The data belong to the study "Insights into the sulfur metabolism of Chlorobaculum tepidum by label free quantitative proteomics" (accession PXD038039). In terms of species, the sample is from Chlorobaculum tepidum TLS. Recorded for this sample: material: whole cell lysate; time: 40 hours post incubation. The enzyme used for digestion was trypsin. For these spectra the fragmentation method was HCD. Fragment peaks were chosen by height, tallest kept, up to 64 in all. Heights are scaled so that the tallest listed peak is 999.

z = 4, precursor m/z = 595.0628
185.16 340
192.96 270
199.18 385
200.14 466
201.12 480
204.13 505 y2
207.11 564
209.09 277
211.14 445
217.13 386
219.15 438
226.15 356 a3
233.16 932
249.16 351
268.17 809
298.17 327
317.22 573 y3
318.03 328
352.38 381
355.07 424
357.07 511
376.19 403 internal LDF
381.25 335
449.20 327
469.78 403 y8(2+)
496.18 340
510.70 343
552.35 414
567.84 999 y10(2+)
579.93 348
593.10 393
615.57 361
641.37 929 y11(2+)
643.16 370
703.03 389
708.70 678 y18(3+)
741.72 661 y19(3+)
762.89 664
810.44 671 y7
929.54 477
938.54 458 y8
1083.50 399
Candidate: GPVSFEHNLDFPVKNHLELGK
Estimated probability: 0.90
Next best: -
Modified residues: none | Elemental formula: C109H165N29O31 | Calculated monoisotopic mass: 2376.2226 Da | Precursor error: -0.2 ppm | Intensity explained: 33% | From protein: Serine--tRNA ligase (serS, Q8KES6) | Taxon: Chlorobaculum tepidum | Stretches of unproven order: G1-P2, S4-D10, P12-V13, N15-E18, G20-K21